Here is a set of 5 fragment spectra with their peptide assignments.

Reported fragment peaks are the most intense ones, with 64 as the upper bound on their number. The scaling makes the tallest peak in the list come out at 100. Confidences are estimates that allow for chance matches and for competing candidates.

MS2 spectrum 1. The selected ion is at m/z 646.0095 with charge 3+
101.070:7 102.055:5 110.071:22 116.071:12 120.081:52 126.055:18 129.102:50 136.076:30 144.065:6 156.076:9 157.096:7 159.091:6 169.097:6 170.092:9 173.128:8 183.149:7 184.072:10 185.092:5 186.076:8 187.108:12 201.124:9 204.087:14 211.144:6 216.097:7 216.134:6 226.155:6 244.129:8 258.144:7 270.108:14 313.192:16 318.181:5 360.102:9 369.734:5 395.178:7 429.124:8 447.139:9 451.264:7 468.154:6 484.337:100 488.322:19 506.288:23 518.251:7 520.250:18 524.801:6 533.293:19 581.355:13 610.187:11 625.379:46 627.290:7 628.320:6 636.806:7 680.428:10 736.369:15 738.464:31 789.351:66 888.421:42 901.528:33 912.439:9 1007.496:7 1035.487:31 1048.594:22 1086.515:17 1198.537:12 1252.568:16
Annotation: y4 (488.322), y5 +H (625.379), y5++ (313.192), y6 +L (738.464), y6++ (369.734), y7 +Y (901.528), y7++ (451.264), y8 +F (1048.594), y8++ (524.801), b4 (520.250), b7 +PGD (789.351), b7++ (395.178), b8 +V (888.421), b9 +F (1035.487), b9++ (518.251), b10 +Y (1198.537), b3-H2O++ (170.092), a9 (1007.496), internal-PGD (270.108), immonium E (102.055), immonium H (110.071), immonium F (120.081), immonium Y (136.076)
Ranking:
1. REAYPGDVFYLHSRLL (90%)
PTMs: none | Theoretical neutral mass: 1935.0003 Da | Share of listed intensity explained: 49% | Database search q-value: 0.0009 | Source protein: ATP synthase subunit alpha, mitochondrial-like (LOC108253615, A0A3Q0JCM3) | Precursor neutral mass: 1935.007 Da

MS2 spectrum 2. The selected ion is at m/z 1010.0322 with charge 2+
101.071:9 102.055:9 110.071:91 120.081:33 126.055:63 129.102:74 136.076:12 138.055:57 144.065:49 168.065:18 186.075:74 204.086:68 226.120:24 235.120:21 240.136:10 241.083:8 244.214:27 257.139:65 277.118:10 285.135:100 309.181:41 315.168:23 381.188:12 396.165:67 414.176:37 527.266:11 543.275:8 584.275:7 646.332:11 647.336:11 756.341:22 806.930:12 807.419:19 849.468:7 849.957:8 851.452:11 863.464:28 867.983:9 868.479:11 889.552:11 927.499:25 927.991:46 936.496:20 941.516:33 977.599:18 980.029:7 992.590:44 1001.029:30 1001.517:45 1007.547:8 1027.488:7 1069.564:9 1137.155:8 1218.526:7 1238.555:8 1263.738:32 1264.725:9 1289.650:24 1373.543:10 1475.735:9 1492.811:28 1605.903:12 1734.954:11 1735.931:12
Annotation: y7 (851.452), y8 +R (1007.547), y10 +KK (1263.738), y13 +GGD (1492.811), y14 +L (1605.903), y15 +E (1734.954), y15++ (867.983), y16++ +F (941.516), b2 +HF (285.135), b3 +E (414.176), b4 +L (527.266), b5 +G (584.275), b7 +GD (756.341), b14++ (806.930), b15++ +I (863.464), b16++ +Q (927.499), y2-NH3 (277.118), b3-H2O (396.165), a2 (257.139), prec-H2O++ (1001.029), prec-NH3++ (1001.517), immonium Q (101.071), immonium E (102.055), immonium H (110.071), immonium F (120.081), y15++ 13C (868.479)
Ranking:
1. HFELGGDKKRKGQMIQF (99%)
PTMs: none | Theoretical neutral mass: 2018.0520 Da | Share of listed intensity explained: 46% | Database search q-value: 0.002 | Source protein: 60S ribosomal protein L44 (LOC103512114, A0A1S3D651) | Precursor neutral mass: 2018.050 Da

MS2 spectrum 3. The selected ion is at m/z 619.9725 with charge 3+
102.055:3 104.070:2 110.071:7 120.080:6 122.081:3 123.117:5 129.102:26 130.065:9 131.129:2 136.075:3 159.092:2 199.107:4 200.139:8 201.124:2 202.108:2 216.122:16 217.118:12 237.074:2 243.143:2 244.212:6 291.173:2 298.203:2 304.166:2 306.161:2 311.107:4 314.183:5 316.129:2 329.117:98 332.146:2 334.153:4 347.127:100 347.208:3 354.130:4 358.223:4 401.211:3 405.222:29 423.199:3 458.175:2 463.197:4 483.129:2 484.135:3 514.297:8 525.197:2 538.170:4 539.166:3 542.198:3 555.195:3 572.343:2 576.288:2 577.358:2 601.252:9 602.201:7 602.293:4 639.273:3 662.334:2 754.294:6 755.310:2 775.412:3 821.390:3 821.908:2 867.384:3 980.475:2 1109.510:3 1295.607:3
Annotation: y2 +PT (217.118), y3 +D (332.146), b2 +AK (200.139), b3 +F (347.208), b5 +WE (662.334), b6 +I (775.412), b14++ (821.390), y1-H2O (102.055), y2-H2O (199.107), immonium H (110.071), immonium F (120.080), immonium W (159.092)
Ranking:
1. AKFWEIISDEHGIDPT (90%)
PTMs: none | Theoretical neutral mass: 1856.8945 Da | Share of listed intensity explained: 11% | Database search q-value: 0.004 | Precursor neutral mass: 1856.896 Da

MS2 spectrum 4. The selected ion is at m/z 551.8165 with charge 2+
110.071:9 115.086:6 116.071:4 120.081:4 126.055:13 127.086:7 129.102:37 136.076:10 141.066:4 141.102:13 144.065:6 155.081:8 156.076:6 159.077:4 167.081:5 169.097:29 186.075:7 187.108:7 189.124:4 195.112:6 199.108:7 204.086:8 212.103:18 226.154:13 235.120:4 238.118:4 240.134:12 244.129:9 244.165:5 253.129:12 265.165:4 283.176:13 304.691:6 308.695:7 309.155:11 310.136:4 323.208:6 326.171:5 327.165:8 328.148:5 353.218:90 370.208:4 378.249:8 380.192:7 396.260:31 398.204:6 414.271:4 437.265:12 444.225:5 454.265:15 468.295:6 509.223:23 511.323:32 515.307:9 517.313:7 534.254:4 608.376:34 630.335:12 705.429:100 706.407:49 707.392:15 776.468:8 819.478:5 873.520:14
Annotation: y2 +VA (189.124), y4 +PK (414.271), y5 +P (511.323), y6 +P (608.376), y6++ (304.691), y7 +P (705.429), y7++ (353.218), y8 +A (776.468), y9 +P (873.520), y9++ (437.265), b2 +AS (159.077), b4 +AP (327.165), b5 +A (398.204), y4-H2O (396.260), b2-H2O (141.066), b3-H2O (212.103), b4-H2O (309.155), b5-H2O (380.192), a5 (370.208), internal-AP-CO (141.102), internal-AP (169.097), internal-PP (195.112), internal-PK (226.154), internal-APA (240.134), internal-PPK (323.208), internal-PPPPK (517.313)
Ranking:
1. ASAPAPPPPKVA (99%)
PTMs: none | Theoretical neutral mass: 1101.6182 Da | Share of listed intensity explained: 57% | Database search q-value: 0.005 | Source protein: Dihydrolipoamide acetyltransferase component of pyruvate dehydrogenase complex (LOC103512808, A0A3Q0J0I9) | Precursor neutral mass: 1101.618 Da

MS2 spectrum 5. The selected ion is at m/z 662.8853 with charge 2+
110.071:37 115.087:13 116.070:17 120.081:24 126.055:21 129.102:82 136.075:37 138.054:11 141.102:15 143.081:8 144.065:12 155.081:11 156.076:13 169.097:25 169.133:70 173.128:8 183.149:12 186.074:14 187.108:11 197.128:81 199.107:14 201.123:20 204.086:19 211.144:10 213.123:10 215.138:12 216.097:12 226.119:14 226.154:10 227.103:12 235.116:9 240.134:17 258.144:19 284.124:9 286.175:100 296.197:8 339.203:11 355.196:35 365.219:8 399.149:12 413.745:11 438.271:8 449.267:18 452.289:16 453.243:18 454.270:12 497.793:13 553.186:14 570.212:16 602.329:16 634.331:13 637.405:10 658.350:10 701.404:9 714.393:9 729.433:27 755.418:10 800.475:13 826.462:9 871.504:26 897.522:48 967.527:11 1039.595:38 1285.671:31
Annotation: y3 +PVA (286.175), y5 +PA (454.270), b2 +AA (143.081), b3 +P (240.134), b4 +V (339.203), b5 +V (438.271), b7 +KA (637.405), b8 +Y (800.475), b9 +A (871.504), b11 +PA (1039.595), a2 (115.087), internal-PVV (296.197), internal-PAPV (365.219), immonium Y (136.075)
Ranking:
1. AAPVVKAYAPAPVA (98%)
PTMs: none | Theoretical neutral mass: 1323.7551 Da | Share of listed intensity explained: 24% | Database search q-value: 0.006 | Source protein: Cuticle protein 7-like (LOC103519424, A0A1S3DIR9) | Precursor neutral mass: 1323.756 Da

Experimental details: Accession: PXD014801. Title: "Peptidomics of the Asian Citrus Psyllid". The sample was obtained from Diaphorina citri. These peptides were analyzed without prior protease digestion. Mass spectrometer used: Orbitrap Fusion Lumos.